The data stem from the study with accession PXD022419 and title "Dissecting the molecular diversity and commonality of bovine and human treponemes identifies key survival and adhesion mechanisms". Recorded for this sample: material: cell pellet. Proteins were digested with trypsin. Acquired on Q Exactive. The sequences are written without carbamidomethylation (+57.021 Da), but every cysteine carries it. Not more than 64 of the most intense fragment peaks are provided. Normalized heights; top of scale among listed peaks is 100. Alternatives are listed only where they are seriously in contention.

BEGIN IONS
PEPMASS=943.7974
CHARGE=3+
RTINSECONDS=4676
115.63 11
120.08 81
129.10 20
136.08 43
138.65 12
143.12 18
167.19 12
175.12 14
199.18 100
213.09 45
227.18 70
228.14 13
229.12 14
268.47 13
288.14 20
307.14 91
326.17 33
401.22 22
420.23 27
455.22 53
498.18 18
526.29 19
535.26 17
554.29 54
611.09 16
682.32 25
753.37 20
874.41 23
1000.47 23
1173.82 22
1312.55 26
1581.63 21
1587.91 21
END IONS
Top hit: IIFSAYPDIEVVGIGSDGNEAFDICK
Posterior probability: 0.90
PTMs: only the fixed ones | Calculated mass: 2828.3579 Da | Mass error: +4.4 ppm | Backbone bonds with an ion: 7 of 25 | Protein match: Response regulator transcription factor (yfiK, A0A0B7GTV4) | Residues whose order the peaks leave open: F3-I14, G15-E20, C25-K26
Identified fragments: 307.14: y2 +CK | 420.23: y3 +I | 535.26: y4 +D | 682.32: y5 +F | 753.37: y6 +A | 1312.55: y12 | 227.18: b2 +II | 129.10: y1-H2O | 199.18: a2 | 213.09: internal-PD | 228.14: internal-GIG | 229.12: internal-DI | 326.17: internal-PDI | 455.22: internal-PDIE | 120.08: immonium F | 136.08: immonium Y